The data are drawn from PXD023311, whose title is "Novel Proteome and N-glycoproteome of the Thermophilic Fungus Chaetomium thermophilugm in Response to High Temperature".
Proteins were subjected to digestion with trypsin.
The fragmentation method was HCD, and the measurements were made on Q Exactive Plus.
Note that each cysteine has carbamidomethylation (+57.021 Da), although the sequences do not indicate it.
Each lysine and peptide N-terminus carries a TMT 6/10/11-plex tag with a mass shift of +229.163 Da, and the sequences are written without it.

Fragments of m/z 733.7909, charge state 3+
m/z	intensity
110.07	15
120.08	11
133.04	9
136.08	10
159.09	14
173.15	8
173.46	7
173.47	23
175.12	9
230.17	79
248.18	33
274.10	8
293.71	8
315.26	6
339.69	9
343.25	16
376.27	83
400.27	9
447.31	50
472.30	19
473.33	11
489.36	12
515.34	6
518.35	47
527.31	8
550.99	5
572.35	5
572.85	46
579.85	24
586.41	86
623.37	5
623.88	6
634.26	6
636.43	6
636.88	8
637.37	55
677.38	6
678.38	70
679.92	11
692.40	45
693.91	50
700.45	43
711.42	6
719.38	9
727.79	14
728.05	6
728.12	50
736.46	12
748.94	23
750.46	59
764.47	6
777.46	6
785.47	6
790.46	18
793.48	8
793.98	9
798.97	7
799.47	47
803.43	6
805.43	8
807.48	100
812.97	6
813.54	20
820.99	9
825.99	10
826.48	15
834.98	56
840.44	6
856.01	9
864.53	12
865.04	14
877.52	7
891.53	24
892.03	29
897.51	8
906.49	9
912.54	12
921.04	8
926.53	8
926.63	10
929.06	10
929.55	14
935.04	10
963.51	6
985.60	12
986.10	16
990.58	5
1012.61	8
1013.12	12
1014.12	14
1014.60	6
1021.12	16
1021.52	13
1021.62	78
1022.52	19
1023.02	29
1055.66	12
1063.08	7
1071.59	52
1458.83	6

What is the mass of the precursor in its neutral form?
Evaluating 3 × (m/z − 1.00728) gives 2198.351 Da.

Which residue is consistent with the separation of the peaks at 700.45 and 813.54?
The gap amounts to 113.09; the matching residue is leucine or isoleucine (L/I) at residue mass 113.08.

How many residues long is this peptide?
A total of 13 residues.

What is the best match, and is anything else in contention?
LEISKDELLNPIK, probability 0.99

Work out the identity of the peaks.
y(1) (376.27) | y(2) (489.36) | y(3) (586.41) | y(3)++ (293.71) | y(4) (700.45) | y(5) (813.54) | y(6) (926.63) | y(7) (1055.66) | y(9)++ (764.47) | y(11)++ (864.53) | y(12)++ (929.06) | b(1) (343.25) | b(2) (472.30) | b(5)++ (515.34) | b(6)++ (572.85) | b(7)++ (637.37) | b(8)++ (693.91) | b(9)++ (750.46) | b(10)++ (807.48) | b(11)++ (856.01) | b(12)++ (912.54) | b(10)-NH3++ (798.97) | a(1) (315.26) | precursor-H2O+++ (727.79) | precursor-NH3+++ (728.12) | intact tag (230.17) | y(11)++ iso1 (865.04)

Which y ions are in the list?
y1, y2, y3, y4, y5, y6, y7, y9, y11 and y12.